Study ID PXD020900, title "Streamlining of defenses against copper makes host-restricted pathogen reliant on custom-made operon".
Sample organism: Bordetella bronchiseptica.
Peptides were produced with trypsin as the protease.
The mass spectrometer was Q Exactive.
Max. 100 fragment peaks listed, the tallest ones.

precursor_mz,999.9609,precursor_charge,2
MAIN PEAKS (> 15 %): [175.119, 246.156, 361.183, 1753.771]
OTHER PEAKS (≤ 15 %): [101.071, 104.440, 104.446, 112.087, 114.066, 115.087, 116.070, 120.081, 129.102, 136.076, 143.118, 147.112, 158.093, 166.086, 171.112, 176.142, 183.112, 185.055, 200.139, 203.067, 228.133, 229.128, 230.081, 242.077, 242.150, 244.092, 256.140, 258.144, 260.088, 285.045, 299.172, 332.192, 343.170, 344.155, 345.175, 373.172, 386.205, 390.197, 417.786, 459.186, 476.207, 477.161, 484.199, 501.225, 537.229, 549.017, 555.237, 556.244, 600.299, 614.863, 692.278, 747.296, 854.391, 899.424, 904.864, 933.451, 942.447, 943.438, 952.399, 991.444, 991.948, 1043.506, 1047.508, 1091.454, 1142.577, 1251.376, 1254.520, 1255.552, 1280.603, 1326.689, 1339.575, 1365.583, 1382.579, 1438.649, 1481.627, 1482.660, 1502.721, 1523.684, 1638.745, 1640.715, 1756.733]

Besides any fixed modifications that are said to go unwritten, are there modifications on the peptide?
No modification to report.

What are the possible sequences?
DSGLQVQYRPYSEDDAR - near certain

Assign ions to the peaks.
175.119: y1+, 246.156: y2+, 361.183: y3+, 476.207: y4+, 692.278: y6+, 952.399: y8+, 942.447: y16++, 203.067: b2+, 260.088: b3+, 373.172: b4+, 501.225: b5+, 600.299: b6+, 1638.745: b14+, 1753.771: b15+, 158.093: y1-NH3+, 229.128: y2-NH3+, 343.170: y3-H2O+, 344.155: y3-NH3+, 459.186: y4-NH3+, 933.451: y16-H2O++, 185.055: b2-H2O+, 242.077: b3-H2O+, 484.199: b5-NH3+, 345.175: a4+, 991.444: precursor-NH3++, 143.118: internal GL-CO, 171.112: internal GL, 200.139: internal QV-CO, 228.133: internal QV, 242.150: internal LQ, 258.144: internal SGL, 299.172: internal GLQ, 386.205: internal SGLQ, 101.071: immonium Q, 112.087: immonium R-NH3, 136.076: immonium Y, 991.948: precursor-NH3++ isotope

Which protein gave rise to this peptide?
3-beta hydroxysteroid dehydrogenase/isomerase family protein (L490_4978, A0ABR4RIZ2), residues 266 to 282.